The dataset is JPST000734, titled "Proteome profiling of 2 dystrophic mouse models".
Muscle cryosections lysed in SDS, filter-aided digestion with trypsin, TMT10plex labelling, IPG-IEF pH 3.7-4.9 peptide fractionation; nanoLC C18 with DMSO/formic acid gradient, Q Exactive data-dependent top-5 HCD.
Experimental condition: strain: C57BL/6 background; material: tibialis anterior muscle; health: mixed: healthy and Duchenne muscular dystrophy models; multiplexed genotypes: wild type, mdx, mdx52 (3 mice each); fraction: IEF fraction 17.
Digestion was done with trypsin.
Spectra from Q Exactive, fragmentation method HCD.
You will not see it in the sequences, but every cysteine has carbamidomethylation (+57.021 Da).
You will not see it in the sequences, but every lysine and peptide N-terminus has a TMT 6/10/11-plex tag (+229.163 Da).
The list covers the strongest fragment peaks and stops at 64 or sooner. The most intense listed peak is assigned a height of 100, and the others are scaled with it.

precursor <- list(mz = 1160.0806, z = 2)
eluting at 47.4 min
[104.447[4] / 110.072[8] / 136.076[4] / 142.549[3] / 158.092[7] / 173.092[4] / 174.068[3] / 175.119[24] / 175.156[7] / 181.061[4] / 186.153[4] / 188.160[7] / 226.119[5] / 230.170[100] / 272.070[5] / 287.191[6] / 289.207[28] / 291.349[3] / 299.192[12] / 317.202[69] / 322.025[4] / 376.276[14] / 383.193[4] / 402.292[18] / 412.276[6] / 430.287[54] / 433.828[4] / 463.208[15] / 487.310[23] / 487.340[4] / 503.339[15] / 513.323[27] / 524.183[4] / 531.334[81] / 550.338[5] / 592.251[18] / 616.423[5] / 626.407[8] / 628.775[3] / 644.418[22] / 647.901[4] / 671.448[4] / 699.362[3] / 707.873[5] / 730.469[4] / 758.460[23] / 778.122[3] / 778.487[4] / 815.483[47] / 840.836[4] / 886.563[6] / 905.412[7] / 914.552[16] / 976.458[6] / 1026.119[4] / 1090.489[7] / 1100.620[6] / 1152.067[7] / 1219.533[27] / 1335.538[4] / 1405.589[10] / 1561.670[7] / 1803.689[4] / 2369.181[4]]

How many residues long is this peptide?
Residue count: 19.

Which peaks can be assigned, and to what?
230.170 tag ion
531.334 b3
317.202 b1
430.287 b2
815.483 b6
289.207 a1
513.323 b3-H2O
1219.533 y10
175.119 y1
758.460 b5
644.418 b4
592.251 y4
402.292 a2
914.552 b7
463.208 y3
503.339 a3
1405.589 y12
626.407 b4-H2O
158.092 y1-NH3
1090.489 y9
905.412 y7
412.276 b2-H2O
1100.620 b9
976.458 y8
616.423 a4
730.469 a5

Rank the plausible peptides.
{"SLTINGVADENALAEECQR": "99%"}

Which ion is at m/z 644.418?
You are looking at b4 at m/z 644.418, which corresponds to the first 4 residues (SLTI), charge 1+.

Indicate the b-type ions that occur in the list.
b1, b2, b3, b4, b5, b6, b7 and b9.

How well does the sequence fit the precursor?
Calc. m/z 1160.0760, error +3.9 ppm.